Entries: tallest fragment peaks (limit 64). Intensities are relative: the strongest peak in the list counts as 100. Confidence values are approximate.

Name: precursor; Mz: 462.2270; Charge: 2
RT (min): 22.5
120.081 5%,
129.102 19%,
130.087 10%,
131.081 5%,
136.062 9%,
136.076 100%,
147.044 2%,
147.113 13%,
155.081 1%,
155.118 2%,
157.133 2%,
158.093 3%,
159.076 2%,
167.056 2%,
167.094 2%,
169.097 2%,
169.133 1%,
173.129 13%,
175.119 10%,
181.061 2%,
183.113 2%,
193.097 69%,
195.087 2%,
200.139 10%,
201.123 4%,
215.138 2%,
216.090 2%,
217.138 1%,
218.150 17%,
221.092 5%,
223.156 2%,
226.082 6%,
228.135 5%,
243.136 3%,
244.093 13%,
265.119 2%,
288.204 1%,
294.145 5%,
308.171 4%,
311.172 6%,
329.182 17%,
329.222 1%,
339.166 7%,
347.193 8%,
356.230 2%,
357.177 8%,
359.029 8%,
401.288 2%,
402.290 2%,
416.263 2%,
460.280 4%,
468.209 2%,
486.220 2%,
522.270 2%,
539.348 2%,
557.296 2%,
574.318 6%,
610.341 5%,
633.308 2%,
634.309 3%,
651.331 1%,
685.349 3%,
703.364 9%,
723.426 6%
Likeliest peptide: GYENIEAK, probability 99%
Elemental formula: C40H62N10O15
Calculated mass: 922.4396 Da
Error: -0.2 ppm
Share of listed intensity explained: 73%
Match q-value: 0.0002
Protein's organism: Proteus mirabilis
Measured neutral mass: 922.439 Da
Order taken from the database: G1-Y2
Fragment matches: 129.10 (y1-H2O); 130.09 (y1-NH3); 136.08 (Y immonium); 147.11 (y1); 193.10 (a2); 200.14 (y2-H2O); 201.12 (y2-NH3); 215.14 (int IE-CO); 218.15 (y2); 221.09 (b2); 226.08 (int EN-H2O); 228.14 (int NI); 243.14 (int IE); 244.09 (int EN); 329.18 (y3-H2O); 339.17 (int ENI-H2O); 347.19 (y3); 357.18 (int ENI); 460.28 (y4); 486.22 (int ENIE); 557.30 (y5-NH3); 574.32 (y5); 685.35 (y6-H2O); 703.36 (y6)

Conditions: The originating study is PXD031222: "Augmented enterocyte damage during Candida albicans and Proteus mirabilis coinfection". Organisms in this study: Candida albicans and Proteus mirabilis HI4320. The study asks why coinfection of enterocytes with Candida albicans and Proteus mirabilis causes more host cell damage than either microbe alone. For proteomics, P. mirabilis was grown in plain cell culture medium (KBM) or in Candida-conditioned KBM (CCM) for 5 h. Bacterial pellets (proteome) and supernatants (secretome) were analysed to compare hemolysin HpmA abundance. The digesting enzyme was trypsin. The mass spectrometer was Q Exactive HF.